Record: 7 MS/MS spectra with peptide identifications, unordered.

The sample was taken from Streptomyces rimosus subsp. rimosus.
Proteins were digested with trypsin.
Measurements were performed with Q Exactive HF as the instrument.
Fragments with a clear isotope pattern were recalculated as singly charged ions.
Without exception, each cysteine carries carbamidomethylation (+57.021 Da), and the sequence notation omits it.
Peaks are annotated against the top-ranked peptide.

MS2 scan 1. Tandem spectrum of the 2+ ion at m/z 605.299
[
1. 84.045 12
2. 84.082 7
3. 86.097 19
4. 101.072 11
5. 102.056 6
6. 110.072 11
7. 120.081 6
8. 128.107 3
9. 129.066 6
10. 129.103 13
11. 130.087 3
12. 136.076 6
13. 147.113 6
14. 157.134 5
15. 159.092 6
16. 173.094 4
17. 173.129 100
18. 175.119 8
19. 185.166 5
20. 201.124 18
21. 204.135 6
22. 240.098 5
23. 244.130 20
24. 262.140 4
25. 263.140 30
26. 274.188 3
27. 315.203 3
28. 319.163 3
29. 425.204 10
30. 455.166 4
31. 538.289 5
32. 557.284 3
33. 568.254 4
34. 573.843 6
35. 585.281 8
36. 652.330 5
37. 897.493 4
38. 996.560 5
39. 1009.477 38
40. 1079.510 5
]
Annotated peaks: [(147.113, "y1+ +K"), (262.140, "y2+ +D"), (425.204, "y3+ +Y"), (538.289, "y4+ +I"), (652.330, "y5+ +N"), (1009.477, "y9+"), (201.124, "b2+ +TV"), (129.103, "y1-H2O+"), (130.087, "y1-NH3+"), (244.130, "y2-H2O+"), (173.129, "a2+"), (84.082, "imm K-NH3"), (86.097, "imm L/I"), (136.076, "imm Y"), (159.092, "imm W")]
Best candidate: TVGGGWNIYDK
Confidence: secure

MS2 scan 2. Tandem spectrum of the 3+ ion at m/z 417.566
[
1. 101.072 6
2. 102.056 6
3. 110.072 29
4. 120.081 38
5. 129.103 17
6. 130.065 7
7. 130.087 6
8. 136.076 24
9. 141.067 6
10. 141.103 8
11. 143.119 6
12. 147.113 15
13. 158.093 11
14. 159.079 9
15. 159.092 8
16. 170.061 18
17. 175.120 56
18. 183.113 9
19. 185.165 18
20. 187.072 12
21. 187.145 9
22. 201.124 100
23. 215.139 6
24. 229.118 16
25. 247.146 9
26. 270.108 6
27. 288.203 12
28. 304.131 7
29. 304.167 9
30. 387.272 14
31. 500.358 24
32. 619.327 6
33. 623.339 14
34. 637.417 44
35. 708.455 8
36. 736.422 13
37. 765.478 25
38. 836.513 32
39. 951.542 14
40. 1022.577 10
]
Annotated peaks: [(175.120, "y1+ +R"), (288.203, "y2+ +L"), (387.272, "y3+ +V"), (500.358, "y4+ +L"), (637.417, "y5+ +H"), (708.455, "y6+ +A"), (765.478, "y7+ +G"), (836.513, "y8+ +A"), (951.542, "y9+ +D"), (1022.577, "y10+ +A"), (229.118, "b2+ +DL"), (158.093, "y1-NH3+"), (201.124, "a2+"), (159.079, "internal AD-CO"), (187.072, "internal AD"), (110.072, "imm H")]
Best candidate: DLADAGAHLVLR
Confidence: secure

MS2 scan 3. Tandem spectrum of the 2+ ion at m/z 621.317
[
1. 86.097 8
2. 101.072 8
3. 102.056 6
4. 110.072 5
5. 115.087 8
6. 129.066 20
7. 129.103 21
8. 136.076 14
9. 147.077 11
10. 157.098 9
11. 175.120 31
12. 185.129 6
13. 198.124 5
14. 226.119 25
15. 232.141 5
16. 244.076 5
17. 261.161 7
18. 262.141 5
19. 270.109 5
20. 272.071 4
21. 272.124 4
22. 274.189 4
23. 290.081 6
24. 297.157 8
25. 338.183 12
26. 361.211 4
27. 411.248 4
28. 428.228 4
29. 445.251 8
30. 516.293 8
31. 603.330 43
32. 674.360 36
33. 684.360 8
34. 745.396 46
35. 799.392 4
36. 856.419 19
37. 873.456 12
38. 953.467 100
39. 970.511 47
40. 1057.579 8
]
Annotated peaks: [(175.120, "y1+ +R"), (445.251, "y4+ +AAQ"), (516.293, "y5+ +A"), (674.360, "y7+ +AS"), (745.396, "y8+ +A"), (873.456, "y9+ +Q"), (970.511, "y10+ +P"), (157.098, "b2+ +GV"), (272.124, "b3+ +D"), (428.228, "y4-NH3+"), (129.103, "a2+"), (198.124, "internal PQ-CO"), (226.119, "internal PQ"), (297.157, "internal PQA"), (101.072, "imm Q")]
Best candidate: GVDPQAASAAAQR
Confidence: secure

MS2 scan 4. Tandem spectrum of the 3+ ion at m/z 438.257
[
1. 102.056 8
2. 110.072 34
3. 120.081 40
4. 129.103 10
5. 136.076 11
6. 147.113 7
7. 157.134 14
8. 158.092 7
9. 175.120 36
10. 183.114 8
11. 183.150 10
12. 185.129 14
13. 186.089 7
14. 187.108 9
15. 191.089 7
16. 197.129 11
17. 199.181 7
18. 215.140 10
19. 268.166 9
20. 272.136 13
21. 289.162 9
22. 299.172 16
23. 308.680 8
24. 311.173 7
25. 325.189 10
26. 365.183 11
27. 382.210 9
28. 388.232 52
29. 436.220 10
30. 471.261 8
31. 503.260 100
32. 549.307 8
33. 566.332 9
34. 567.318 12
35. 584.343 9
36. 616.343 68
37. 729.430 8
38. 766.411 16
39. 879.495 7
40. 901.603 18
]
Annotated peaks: [(175.120, "y1+ +R"), (289.162, "y2+ +N"), (388.232, "y3+ +V"), (503.260, "y4+ +D"), (616.343, "y5+ +I"), (729.430, "y6+ +I"), (185.129, "b2+ +LA"), (299.172, "b3+ +N"), (584.343, "b6+ +LTA"), (158.092, "y1-NH3+"), (272.136, "y2-NH3+"), (566.332, "b6-H2O+"), (567.318, "b6-NH3+"), (157.134, "a2+"), (186.089, "internal AN"), (197.129, "internal LT-H2O"), (215.140, "internal LT")]
Best candidate: LANLTAIIDVNR
Confidence: secure

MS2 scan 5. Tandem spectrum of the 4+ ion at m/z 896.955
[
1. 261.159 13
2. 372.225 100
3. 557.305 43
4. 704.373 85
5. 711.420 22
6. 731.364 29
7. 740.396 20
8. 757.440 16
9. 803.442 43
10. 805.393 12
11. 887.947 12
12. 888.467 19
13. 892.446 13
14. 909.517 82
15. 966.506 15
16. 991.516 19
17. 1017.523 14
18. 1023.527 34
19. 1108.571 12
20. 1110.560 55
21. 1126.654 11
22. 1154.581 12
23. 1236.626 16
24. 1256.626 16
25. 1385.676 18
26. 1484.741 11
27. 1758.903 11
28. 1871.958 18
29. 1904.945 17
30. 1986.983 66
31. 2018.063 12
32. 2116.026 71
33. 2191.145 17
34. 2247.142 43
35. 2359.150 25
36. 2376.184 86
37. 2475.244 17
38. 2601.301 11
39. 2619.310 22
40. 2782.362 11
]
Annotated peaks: [(372.225, "y4+"), (557.305, "y6+ +GQ"), (704.373, "y7+ +F"), (803.442, "y8+ +V"), (966.506, "y9+ +Y"), (1023.527, "y10+ +G"), (1110.560, "y11+ +S"), (261.159, "b2+ +FI"), (892.446, "b7+"), (991.516, "b8+ +V"), (2018.063, "b17+"), (2247.142, "b19+ +ND"), (2376.184, "b20+ +E"), (2475.244, "b21+ +V"), (2619.310, "b23+ +SG"), (2782.362, "b24+ +Y"), (2359.150, "b20-NH3+"), (2601.301, "b23-H2O+"), (731.364, "internal PNPHWV")]
Best candidate: FIPNPHWVPELRPYTGLNDEVSGYVFGQPGAK
Confidence: probable

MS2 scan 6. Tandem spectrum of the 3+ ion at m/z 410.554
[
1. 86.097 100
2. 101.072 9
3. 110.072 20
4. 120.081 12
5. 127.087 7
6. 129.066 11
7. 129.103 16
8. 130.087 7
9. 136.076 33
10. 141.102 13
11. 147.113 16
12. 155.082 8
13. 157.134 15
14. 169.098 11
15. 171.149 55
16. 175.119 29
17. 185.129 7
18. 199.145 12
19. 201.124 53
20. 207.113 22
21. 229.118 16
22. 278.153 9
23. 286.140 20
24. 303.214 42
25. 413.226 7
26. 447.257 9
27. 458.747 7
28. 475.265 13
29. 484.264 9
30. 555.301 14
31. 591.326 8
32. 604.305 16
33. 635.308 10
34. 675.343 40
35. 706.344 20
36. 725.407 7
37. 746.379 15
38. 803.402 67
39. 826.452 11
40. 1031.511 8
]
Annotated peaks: [(175.119, "y1+ +R"), (303.214, "y2+ +K"), (475.265, "y4+ +GD"), (604.305, "y5+ +E"), (675.343, "y6+ +A"), (746.379, "y7+ +A"), (803.402, "y8+ +G"), (458.747, "y9++ +L"), (1031.511, "y10+ +D"), (199.145, "b2+ +VV"), (171.149, "a2+"), (101.072, "internal GA-CO"), (129.066, "internal GA"), (201.124, "internal DL-CO"), (229.118, "internal DL"), (286.140, "internal DLG"), (86.097, "imm L/I")]
Best candidate: VVDLGAAEGDKR
Confidence: secure

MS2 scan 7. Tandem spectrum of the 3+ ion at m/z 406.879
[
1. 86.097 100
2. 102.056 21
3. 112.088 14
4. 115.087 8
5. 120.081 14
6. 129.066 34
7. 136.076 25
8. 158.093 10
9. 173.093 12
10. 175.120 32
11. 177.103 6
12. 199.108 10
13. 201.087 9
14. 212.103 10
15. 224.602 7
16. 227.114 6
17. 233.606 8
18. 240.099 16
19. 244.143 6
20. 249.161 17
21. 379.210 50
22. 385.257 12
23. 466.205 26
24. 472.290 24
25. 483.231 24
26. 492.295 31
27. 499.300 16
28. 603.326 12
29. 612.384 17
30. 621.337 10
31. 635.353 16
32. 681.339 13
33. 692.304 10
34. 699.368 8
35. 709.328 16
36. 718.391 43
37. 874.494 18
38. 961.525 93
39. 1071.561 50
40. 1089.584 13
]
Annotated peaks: [(175.120, "y1+ +R"), (379.210, "y3+ +GF"), (492.295, "y4+ +L"), (621.337, "y5+ +E"), (718.391, "y6+ +P"), (874.494, "y7+ +R"), (961.525, "y8+ +S"), (1089.584, "y9+ +Q"), (158.093, "y1-NH3+"), (603.326, "y5-H2O+"), (240.099, "b2-H2O+"), (483.231, "b4-H2O+"), (709.328, "b6-H2O+"), (102.056, "a1+"), (244.143, "internal SR"), (86.097, "imm L/I"), (112.088, "imm R-NH3"), (120.081, "imm F")]
Best candidate: EQSRPELGFR
Confidence: secure